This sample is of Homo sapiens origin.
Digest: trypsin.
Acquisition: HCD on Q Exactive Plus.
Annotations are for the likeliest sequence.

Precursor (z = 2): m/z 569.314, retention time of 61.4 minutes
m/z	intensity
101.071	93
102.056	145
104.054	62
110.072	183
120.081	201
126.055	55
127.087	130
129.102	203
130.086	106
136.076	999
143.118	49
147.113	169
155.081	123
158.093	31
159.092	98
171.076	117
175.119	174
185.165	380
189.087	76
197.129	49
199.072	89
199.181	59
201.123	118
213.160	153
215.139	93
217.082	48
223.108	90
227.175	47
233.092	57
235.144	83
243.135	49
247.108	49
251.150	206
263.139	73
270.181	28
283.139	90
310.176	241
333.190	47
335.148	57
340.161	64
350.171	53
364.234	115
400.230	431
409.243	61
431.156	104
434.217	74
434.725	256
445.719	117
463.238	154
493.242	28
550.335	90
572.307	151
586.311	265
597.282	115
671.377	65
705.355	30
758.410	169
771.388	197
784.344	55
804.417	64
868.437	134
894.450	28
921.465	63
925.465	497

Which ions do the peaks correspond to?
101.07 imm Q | 158.09 y1-17 | 159.09 imm W | 175.12 y1 | 185.17 a2 | 213.16 b2 | 270.18 b3 | 283.14 int(PGQ) | 340.16 int(GPGQ) | 400.23 y4 | 434.73 y8^2+ | 463.24 y9^2+ | 586.31 y5 | 771.39 y7 | 868.44 y8 | 925.47 y9

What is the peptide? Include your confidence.
LVGPGQWPGAR, probability 99%

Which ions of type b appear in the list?
b2 and b3.

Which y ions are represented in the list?
y1, y4, y5, y7, y8 and y9.